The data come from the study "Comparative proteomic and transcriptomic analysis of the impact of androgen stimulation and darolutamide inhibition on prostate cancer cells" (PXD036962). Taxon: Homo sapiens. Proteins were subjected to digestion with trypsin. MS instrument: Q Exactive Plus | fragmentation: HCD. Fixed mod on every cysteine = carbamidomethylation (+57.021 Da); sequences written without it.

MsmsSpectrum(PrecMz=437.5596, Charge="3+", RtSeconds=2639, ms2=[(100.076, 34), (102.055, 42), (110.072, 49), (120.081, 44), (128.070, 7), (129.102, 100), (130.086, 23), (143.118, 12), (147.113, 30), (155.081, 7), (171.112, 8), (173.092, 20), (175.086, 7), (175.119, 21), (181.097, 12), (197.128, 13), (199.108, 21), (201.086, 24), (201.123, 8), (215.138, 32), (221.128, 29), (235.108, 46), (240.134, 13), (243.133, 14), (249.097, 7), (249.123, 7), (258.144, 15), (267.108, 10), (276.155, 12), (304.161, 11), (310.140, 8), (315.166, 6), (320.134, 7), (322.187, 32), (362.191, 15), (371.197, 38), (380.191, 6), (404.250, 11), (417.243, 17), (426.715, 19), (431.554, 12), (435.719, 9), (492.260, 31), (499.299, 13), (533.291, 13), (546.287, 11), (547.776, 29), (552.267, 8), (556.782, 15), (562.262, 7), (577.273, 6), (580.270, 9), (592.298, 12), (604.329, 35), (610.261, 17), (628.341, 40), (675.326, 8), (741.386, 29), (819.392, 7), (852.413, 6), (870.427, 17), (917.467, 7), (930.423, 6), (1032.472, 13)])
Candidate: (+27.99)-VAEIEHAEKEK
Chance of being right: 75%
Assigned peaks:
100.076: a1
102.055: Imm-E
110.072: Imm-H
128.070: b1
129.102: y1-H2O
130.086: y1-NH3
147.113: y1
171.112: a2
173.092: int(AE-CO)
181.097: b2-H2O
199.108: b2
201.086: int(AE)
215.138: int(EI-CO)
243.133: int(EI)
249.097: int(EH-H2O)
258.144: y2-H2O
267.108: int(EH)
276.155: y2
310.140: b3-H2O
362.191: y6-H2O++
371.197: y6++
380.191: int(IEH)
404.250: y3
426.715: y7-H2O++
431.554: prec-H2O+++
435.719: y7++
492.260: y8++
533.291: y4
547.776: y9-H2O++
552.267: b5-H2O
556.782: y9++
592.298: y10++
604.329: y5
741.386: y6
852.413: y7-H2O
870.427: y7